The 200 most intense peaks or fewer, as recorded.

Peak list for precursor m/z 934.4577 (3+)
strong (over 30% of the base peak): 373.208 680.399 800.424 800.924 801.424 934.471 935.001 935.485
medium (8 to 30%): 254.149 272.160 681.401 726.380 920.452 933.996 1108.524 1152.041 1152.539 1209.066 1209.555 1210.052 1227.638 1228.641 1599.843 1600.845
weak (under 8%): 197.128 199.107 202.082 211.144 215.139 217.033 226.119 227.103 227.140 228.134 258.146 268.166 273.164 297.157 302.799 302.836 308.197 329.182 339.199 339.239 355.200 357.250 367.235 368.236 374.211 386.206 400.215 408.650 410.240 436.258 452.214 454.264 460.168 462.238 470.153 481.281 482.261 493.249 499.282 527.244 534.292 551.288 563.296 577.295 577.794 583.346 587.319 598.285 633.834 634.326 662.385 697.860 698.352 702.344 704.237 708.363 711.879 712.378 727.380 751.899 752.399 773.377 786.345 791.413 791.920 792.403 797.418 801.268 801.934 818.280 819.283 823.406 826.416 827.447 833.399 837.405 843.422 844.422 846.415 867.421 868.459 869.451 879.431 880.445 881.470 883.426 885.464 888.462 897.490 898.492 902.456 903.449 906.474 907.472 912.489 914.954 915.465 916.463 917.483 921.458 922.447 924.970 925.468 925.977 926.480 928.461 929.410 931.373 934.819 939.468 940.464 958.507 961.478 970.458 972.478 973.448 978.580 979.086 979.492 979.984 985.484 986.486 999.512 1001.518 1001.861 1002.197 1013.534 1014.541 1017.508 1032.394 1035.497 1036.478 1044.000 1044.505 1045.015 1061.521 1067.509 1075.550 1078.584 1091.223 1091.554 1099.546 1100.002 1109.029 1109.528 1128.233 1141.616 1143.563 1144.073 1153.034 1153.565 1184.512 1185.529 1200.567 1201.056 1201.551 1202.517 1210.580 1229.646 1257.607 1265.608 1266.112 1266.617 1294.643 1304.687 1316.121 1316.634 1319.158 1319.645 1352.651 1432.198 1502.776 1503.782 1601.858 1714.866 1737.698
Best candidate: VATLNSEEENDPPTYKDAFPPLPEK
Conf.: 99%
PTMs: none
Chemical formula: C125H189N29O44
Matched intensity: 52%
Bonds covered: 18 of 24
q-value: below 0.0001
Taxon: Mus musculus
Observed mass: 2800.351 Da
Annotation:
800.424 → y14^2
800.924 → y14^2+i
680.399 → y6
373.208 → y3
801.424 → y14^2+2i
1599.843 → y14
272.160 → b3
1600.845 → y14+i
681.401 → y6+i
1152.539 → y20^2+i
1209.066 → y21^2
254.149 → b3-H2O
1152.041 → y20^2
1108.524 → y19^2
1601.858 → y14+2i
1153.034 → y20^2+2i
1013.534 → y9
1044.505 → y18^2+i
1109.029 → y19^2+i
898.492 → y8
1502.776 → y13
1044.000 → y18^2
367.235 → b4-H2O
374.211 → y3+i
215.139 → internal TL
1141.616 → y10
1265.608 → y22^2
751.899 → y13^2
228.134 → internal LN
1266.112 → y22^2+i
752.399 → y13^2+i
583.346 → y5
1316.634 → y23^2+i
1266.617 → y22^2+2i
791.413 → y14-H2O^2
329.182 → internal TLN
1109.528 → y19^2+2i
587.319 → internal PPTYK
1014.541 → y9+i
881.470 → y8-NH3
308.197 → internal PPL
662.385 → y6-H2O
1503.782 → y13+i
227.103 → internal PE
1035.497 → y18-NH3^2
1316.121 → y23^2
979.492 → y17^2
199.107 → internal PT
1304.687 → y11
928.461 → precursor-H2O^3
1202.517 → b11
1045.015 → y18^2+2i
1184.512 → b11-H2O
273.164 → b3+i
482.261 → b5-NH3
211.144 → internal PL
914.954 → y16^2
973.448 → b9
460.168 → internal NSEE
202.082 → internal NS
481.281 → b5-H2O
1100.002 → y19-NH3^2
258.146 → y2-H2O
355.200 → y3-H2O
791.920 → y14-H2O^2+i
1714.866 → y15
499.282 → b5
534.292 → internal PPLPE
197.128 → internal TL-H2O
702.344 → internal PPTYKD
368.236 → b4-H2O+i
462.238 → internal KDAF

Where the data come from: Species: Mus musculus. The sample: strain: NRAS-mutated mouse melanoma cells; material: cultured melanoma cells; medium: HAM F-12 with 10% fetal bovine serum; extract: anti-ARAF immunoprecipitation, on-bead tryptic digest. The digest was prepared with trypsin. Spectra were acquired by HCD fragmentation; the instrument was Q Exactive HF-X.